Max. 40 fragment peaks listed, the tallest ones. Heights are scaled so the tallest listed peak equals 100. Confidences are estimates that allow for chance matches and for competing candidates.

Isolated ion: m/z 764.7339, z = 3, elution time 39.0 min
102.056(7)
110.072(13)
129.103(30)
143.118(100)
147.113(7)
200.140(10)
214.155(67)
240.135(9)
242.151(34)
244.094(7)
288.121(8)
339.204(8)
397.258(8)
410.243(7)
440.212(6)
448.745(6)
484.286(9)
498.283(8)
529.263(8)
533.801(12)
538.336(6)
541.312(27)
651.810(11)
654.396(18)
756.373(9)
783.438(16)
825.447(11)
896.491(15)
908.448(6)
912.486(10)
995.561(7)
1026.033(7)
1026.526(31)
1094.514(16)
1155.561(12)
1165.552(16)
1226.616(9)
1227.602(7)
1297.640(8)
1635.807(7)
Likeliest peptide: [+57.0215]-LASEAKPAAVAAENEEIGSHIK
Estimated confidence: 0.70
Measured neutral mass: 2291.180 Da
What each peak is: 102.056 = imm. E; 110.072 = imm. H; 129.103 = y1-H2O; 143.118 = a1; 147.113 = y1; 200.140 = int. AK; 214.155 = a2; 240.135 = int. PAA; 242.151 = b2; 244.094 = int. EN; 288.121 = int. ASE; 339.204 = int. PAAV; 397.258 = y3; 410.243 = int. PAAVA; 440.212 = b4-H2O; 448.745 = b9++; 484.286 = y4; 498.283 = b10++; 529.263 = b5; 533.801 = b11++; 541.312 = y5; 654.396 = y6; 783.438 = y7; 825.447 = b8; 896.491 = b9; 912.486 = y8; 995.561 = b10; 1026.033 = y20++; 1026.526 = y9; 1155.561 = y10; 1226.616 = y11; 1297.640 = y12

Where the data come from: The sample derives from Homo sapiens. Label-free global proteomics of surgically resected meningioma tissue and non-tumor controls (dura and arachnoid mater) from individual patients, analysed by WHO grade and radiological parameters to find prognostic markers. This deposit contains a single run from a meningioma tissue sample. Conditions of this sample: material: brain tumor tissue; clinical group: meningioma. Proteins were subjected to digestion with trypsin. The mass spectrometer used was Q Exactive, with HCD as the fragmentation method.